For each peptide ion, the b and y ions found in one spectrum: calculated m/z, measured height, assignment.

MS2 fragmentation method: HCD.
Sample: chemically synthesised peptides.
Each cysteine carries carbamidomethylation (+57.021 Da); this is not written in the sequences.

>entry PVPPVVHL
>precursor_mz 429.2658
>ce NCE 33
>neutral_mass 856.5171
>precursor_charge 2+
m/z (Th), intensity, annotation
132.102, 5, y(1)
197.128, 31, b(2)
269.161, 43, y(2)
282.679, 14, y(5)++
294.181, 17, b(3)
331.205, 71, y(6)++
368.229, 17, y(3)
467.298, 5, y(4)
564.350, 54, y(5)
661.403, 100, y(6)
760.472, 2, y(7)

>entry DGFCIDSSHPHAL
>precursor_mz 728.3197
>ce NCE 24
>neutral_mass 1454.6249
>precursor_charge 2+
m/z (Th), intensity, annotation
132.102, 3, y(1)
203.139, 4, y(2)
320.124, 23, b(3)
340.198, 7, y(3)
437.251, 57, y(4)
480.155, 37, b(4)
568.761, 61, y(10)++
574.310, 10, y(5)
593.239, 9, b(5)
627.254, 25, b(11)++
642.296, 36, y(11)++
661.342, 12, y(6)
662.772, 30, b(12)++
670.806, 31, y(12)++
708.266, 10, b(6)
748.374, 34, y(7)
863.401, 100, y(8)
882.330, 4, b(8)
976.485, 54, y(9)
1019.389, 24, b(9)
1136.515, 32, y(10)

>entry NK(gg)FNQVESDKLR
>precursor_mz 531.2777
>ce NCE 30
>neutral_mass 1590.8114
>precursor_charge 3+
m/z (Th), intensity, annotation
175.119, 8, y(1)
208.653, 4, y(3)++
288.203, 6, y(2)
309.653, 2, b(4)++
309.682, 10, y(5)++
357.188, 28, b(2)
373.683, 9, b(5)++
374.203, 7, y(6)++
416.298, 13, y(3)
423.217, 2, b(6)++
423.738, 7, y(7)++
487.767, 6, y(8)++
504.257, 7, b(3)
544.788, 21, y(9)++
618.323, 100, y(10)++
739.392, 22, y(11)++
746.358, 23, b(5)
747.400, 86, y(6)
845.426, 4, b(6)
846.468, 27, y(7)
974.527, 7, y(8)
1088.569, 3, y(9)

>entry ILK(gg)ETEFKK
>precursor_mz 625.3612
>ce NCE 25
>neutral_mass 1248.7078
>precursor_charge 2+
m/z (Th), intensity, annotation
147.113, 33, y(1)
227.175, 22, b(2)
275.208, 7, y(2)
422.276, 12, y(3)
469.313, 29, b(3)
512.277, 93, y(7)++
551.319, 9, y(4)
568.819, 84, y(8)++
652.366, 16, y(5)
781.409, 50, y(6)
828.446, 19, b(6)
975.515, 15, b(7)
1023.547, 100, y(7)
1103.609, 14, b(8)
1136.631, 14, y(8)

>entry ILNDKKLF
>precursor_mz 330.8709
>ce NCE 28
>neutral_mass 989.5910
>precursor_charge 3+
m/z (Th), intensity, annotation
166.086, 63, y(1)
204.136, 9, y(3)++
227.175, 5, b(2)
279.170, 10, y(2)
325.697, 7, y(5)++
356.721, 9, b(6)++
382.719, 71, y(6)++
407.265, 28, y(3)
439.261, 100, y(7)++
535.360, 22, y(4)
650.387, 37, y(5)
712.435, 24, b(6)
764.430, 42, y(6)

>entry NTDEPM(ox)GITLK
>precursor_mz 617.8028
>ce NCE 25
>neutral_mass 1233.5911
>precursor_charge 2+
m/z (Th), intensity, annotation
147.113, 8, y(1)
216.098, 58, b(2)
260.197, 5, y(2)
331.125, 12, b(3)
361.245, 26, y(3)
388.223, 18, y(7)++
460.167, 23, b(4)
474.329, 2, y(4)
531.350, 10, y(5)
560.781, 12, y(10)++
678.385, 4, y(6)
775.438, 100, y(7)
874.361, 4, b(8)
904.481, 24, y(8)
1019.508, 68, y(9)
1088.493, 1, b(10)
1120.555, 2, y(10)

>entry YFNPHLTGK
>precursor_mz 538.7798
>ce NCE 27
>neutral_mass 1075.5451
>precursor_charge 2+
m/z (Th), intensity, annotation
147.113, 3, y(1)
204.134, 7, y(2)
278.166, 7, y(5)++
305.182, 14, y(3)
311.139, 56, b(2)
326.692, 5, y(6)++
383.714, 26, y(7)++
418.266, 10, y(4)
425.182, 23, b(3)
457.248, 21, y(8)++
555.325, 23, y(5)
652.378, 100, y(6)
659.294, 4, b(5)
766.421, 82, y(7)
772.378, 5, b(6)
873.425, 3, b(7)
913.489, 18, y(8)
930.447, 2, b(8)

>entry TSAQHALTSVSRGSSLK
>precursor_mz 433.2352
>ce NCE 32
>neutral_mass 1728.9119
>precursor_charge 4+
m/z (Th), intensity, annotation
147.113, 100, y(1)
189.087, 37, b(2)
260.197, 24, y(2)
263.124, 5, b(5)++
298.643, 3, b(6)++
341.193, 5, y(10)+++
347.229, 3, y(3)
367.711, 6, y(7)++
417.246, 8, y(8)++
448.253, 80, y(13)+++
460.762, 33, y(9)++
490.939, 3, y(14)+++
491.282, 9, y(5)
498.759, 3, b(10)++
511.285, 72, y(10)++
514.618, 29, y(15)+++
525.242, 8, b(5)
542.275, 18, b(11)++
543.629, 65, y(16)+++
567.828, 60, y(11)++
596.279, 8, b(6)
603.346, 95, y(12)++
620.326, 3, b(12)++
671.875, 91, y(13)++
692.352, 4, b(14)++
709.363, 4, b(7)
734.416, 15, y(7)
735.905, 9, y(14)++
792.410, 4, b(16)++
833.484, 11, y(8)
920.516, 23, y(9)
1021.564, 26, y(10)
1134.648, 18, y(11)
1205.685, 12, y(12)

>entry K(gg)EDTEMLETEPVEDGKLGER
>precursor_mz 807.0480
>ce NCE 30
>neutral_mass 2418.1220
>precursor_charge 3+
m/z (Th), intensity, annotation
175.119, 12, y(1)
330.195, 5, y(6)++
361.183, 9, y(3)
372.188, 9, b(2)
387.709, 3, y(7)++
424.676, 3, b(6)++
452.230, 6, y(8)++
474.267, 10, y(4)
481.218, 4, b(7)++
487.215, 5, b(3)
501.764, 4, y(9)++
545.740, 6, b(8)++
550.291, 76, y(10)++
588.262, 3, b(4)
596.264, 5, b(9)++
602.362, 2, y(5)
614.812, 3, y(11)++
659.383, 23, y(6)
660.785, 2, b(10)++
665.336, 8, y(12)++
717.305, 14, b(5)
729.857, 6, y(13)++
774.410, 19, y(7)
848.345, 31, b(6)
851.919, 9, y(15)++
903.453, 36, y(8)
916.441, 5, y(16)++
961.430, 29, b(7)
966.965, 3, y(17)++
1002.521, 15, y(9)
1024.478, 14, y(18)++
1088.999, 5, y(19)++
1090.472, 15, b(8)
1099.574, 100, y(10)
1191.520, 6, b(9)
1228.617, 9, y(11)
1320.562, 7, b(10)
1329.664, 9, y(12)
1458.707, 5, y(13)

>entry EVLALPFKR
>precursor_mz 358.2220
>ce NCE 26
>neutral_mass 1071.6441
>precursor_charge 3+
m/z (Th), intensity, annotation
175.119, 4, y(1)
229.118, 3, b(2)
274.171, 81, y(4)++
303.214, 2, y(2)
330.713, 37, y(5)++
366.232, 44, y(6)++
422.774, 52, y(7)++
450.282, 9, y(3)
472.308, 1, y(8)++
547.335, 100, y(4)
660.419, 11, y(5)
731.456, 8, y(6)

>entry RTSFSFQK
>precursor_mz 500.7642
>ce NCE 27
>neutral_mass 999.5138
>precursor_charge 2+
m/z (Th), intensity, annotation
147.113, 42, y(1)
275.171, 12, y(2)
290.148, 4, b(5)++
345.188, 2, b(3)
363.682, 5, b(6)++
372.190, 3, y(6)++
422.240, 6, y(3)
427.711, 2, b(7)++
492.257, 100, b(4)
509.272, 5, y(4)
579.289, 47, b(5)
726.357, 76, b(6)
743.372, 9, y(6)
844.420, 4, y(7)
854.416, 73, b(7)

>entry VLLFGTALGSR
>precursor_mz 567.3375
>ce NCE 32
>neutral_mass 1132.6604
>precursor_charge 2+
m/z (Th), intensity, annotation
175.119, 2, y(1)
213.160, 67, b(2)
319.172, 8, y(3)
326.244, 14, b(3)
432.257, 7, y(4)
503.294, 10, y(5)
604.341, 12, y(6)
661.363, 79, y(7)
808.431, 100, y(8)
921.515, 73, y(9)
1034.599, 6, y(10)